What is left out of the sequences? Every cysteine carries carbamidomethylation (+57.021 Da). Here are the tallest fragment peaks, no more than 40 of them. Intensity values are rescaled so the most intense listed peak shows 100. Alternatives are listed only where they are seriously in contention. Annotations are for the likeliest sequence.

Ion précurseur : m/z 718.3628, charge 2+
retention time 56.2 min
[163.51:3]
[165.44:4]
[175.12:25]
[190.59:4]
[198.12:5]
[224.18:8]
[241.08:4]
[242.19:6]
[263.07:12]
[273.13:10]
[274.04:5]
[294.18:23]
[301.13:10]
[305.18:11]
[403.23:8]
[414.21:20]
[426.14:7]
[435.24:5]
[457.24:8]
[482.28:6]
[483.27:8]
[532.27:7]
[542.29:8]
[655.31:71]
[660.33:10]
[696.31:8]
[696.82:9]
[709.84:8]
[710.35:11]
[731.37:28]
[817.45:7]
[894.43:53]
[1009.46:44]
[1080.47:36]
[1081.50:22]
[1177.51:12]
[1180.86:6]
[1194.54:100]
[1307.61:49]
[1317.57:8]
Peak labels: 175.12 -> y1 +R, 403.23 -> y3 +VE, 532.27 -> y4 +E, 660.33 -> y5 +Q, 731.37 -> y6 +A, 894.43 -> y7 +Y, 1009.46 -> y8 +D, 1194.54 -> y10 +NA, 1307.61 -> y11 +L, 242.19 -> b2 +KL, 542.29 -> b5 +NAD, 1177.51 -> y10-NH3, 224.18 -> b2-H2O, 709.84 -> parent-NH3²⁺, 710.35 -> parent-NH3²⁺ 13C
Peptide: KLNADYAQEVER, 99%
Modifications: none | Formula: C61H98N18O22 | Explained intensity: 55% | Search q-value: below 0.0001 | Source protein: Chemotaxis protein (Bd0663, Q6MQ24) | Position in protein: 123-134 | Species: Bdellovibrio bacteriovorus | Residues whose order the peaks leave open: N3-A4, V10-E11

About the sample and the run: Sample conditions: organism: Bdellovibrio bacteriovorus; material: cells; extract: whole cell extract; method: Q Exactive, HCD, 120 min gradient. Peptides were produced with trypsin as the protease. Which fragmentation method? HCD.